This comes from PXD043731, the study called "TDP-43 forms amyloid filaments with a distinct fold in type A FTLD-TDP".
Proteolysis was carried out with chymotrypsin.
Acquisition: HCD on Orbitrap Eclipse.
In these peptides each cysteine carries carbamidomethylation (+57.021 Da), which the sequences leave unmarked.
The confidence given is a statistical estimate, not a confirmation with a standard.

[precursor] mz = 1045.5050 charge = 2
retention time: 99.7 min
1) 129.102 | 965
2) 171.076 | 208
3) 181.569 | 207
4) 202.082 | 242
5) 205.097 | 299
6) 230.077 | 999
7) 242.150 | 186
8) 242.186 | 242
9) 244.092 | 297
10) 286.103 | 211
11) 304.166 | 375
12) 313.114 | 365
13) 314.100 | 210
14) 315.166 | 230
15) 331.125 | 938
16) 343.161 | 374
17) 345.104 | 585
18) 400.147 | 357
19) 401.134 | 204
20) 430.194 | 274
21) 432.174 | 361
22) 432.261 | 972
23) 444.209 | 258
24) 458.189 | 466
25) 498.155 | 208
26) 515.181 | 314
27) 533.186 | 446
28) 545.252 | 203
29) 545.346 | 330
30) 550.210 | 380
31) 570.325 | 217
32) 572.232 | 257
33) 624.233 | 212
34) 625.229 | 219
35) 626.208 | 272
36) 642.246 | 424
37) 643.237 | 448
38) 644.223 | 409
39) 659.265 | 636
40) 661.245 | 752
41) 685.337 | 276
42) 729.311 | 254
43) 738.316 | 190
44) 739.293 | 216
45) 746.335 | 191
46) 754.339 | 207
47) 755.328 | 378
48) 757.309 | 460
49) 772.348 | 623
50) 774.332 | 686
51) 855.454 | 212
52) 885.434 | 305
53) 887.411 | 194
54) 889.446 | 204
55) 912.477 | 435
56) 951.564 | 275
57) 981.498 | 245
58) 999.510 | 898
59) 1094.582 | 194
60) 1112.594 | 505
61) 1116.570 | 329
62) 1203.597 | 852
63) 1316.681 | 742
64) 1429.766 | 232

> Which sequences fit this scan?
NDTSDQIISGGIDNDIKVW
Assignment confidence: 99%

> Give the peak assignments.
205.097 [y1]; 304.166 [y2]; 432.261 [y3]; 545.346 [y4]; 889.446 [y7]; 1116.570 [y10]; 1203.597 [y11]; 1316.681 [y12]; 1429.766 [y13]; 230.077 [b2]; 331.125 [b3]; 533.186 [b5]; 661.245 [b6]; 774.332 [b7]; 887.411 [b8]; 313.114 [b3-18]; 314.100 [b3-17]; 400.147 [b4-18]; 401.134 [b4-17]; 515.181 [b5-18]; 643.237 [b6-18]; 644.223 [b6-17]; 757.309 [b7-17]; 202.082 [a2]; 746.335 [a7]; 242.150 [int(QI)]; 242.186 [int(IK)]; 244.092 [int(DQ)]; 315.166 [int(ISGG)]; 343.161 [int(IDN)]; 345.104 [int(DND)]; 432.174 [int(TSDQ)]; 444.209 [int(SDQI)]; 458.189 [int(IDND)]